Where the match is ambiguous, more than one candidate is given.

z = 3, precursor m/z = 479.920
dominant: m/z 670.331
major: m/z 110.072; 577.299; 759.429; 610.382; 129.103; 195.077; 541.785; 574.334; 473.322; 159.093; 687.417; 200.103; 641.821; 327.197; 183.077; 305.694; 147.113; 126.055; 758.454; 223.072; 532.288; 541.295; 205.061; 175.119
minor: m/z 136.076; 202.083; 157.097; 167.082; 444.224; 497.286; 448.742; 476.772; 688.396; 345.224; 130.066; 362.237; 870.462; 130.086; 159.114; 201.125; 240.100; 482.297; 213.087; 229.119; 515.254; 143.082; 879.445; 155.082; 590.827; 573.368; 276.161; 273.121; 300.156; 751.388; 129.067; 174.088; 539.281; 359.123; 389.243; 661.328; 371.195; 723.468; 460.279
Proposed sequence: QELDLAAEQHRK (75%); else another sequence or form (25%)
Observed mass: 1436.738 Da
Fragment annotation: 110.072 = imm. H, 129.103 = y1-H2O, 147.113 = y1, 476.772 = y8++, 130.086 = y1-NH3, 240.100 = b2-H2O, 590.827 = y10++, 300.156 = DLA internal, 751.388 = y6-NH3, 371.195 = b3

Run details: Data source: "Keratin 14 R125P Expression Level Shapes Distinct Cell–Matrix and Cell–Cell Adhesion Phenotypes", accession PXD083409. Sample organism: Homo sapiens. Sample details: material: integrin adhesion complexes from keratinocytes; time: 72 h culture; extract: DTBP-crosslinked integrin adhesion complex isolation, in-gel trypsin digestion. The proteins underwent trypsin digestion. Data acquired on Q Exactive HF.